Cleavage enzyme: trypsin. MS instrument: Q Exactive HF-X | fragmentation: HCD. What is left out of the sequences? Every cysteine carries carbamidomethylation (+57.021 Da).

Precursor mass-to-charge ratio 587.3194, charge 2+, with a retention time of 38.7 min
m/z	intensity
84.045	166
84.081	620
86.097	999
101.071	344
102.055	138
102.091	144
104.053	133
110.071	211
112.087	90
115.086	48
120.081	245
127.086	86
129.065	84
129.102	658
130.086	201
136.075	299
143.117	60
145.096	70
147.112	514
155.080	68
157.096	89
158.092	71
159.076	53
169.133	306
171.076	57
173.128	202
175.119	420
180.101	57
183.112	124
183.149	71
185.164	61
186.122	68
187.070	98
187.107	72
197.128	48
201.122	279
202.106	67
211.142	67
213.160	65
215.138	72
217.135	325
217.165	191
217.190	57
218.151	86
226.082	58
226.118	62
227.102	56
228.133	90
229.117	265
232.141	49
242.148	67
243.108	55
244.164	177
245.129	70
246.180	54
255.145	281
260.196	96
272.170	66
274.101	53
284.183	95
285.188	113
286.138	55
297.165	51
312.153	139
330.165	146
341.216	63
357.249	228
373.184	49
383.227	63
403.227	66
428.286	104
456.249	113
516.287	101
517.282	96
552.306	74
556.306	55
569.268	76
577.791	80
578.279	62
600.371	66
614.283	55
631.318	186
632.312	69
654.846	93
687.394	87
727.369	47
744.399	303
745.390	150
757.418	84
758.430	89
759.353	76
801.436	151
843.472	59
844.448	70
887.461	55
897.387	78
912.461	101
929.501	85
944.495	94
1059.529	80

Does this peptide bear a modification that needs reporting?
Modifications to report: none.

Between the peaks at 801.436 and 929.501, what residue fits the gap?
The interval measures 128.065 and matches glutamine (Q), residue mass 128.059.

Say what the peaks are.
147.11 -> y_1+ +K; 260.20 -> y_2+ +I; 357.25 -> y_3+ +P; 428.29 -> y_4+ +A; 600.37 -> y_6+ +TA; 687.39 -> y_7+ +S; 801.44 -> y_8+ +N; 929.50 -> y_9+ +Q; 245.13 -> b_2+ +LM; 373.18 -> b_3+ +Q; 129.10 -> y_1-H2O+; 130.09 -> y_1-NH3+; 912.46 -> y_9-NH3+; 456.25 -> y_9-H2O++; 217.14 -> a_2+; 84.05 -> imm. Q-NH3; 84.08 -> imm. K-NH3; 86.10 -> imm. L/I; 101.07 -> imm. Q; 104.05 -> imm. M

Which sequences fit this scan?
LMQNSTAAPIK
ID confidence: 0.99

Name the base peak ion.
That's imm. L/I at m/z 86.097, in other words the immonium ion of leucine or isoleucine.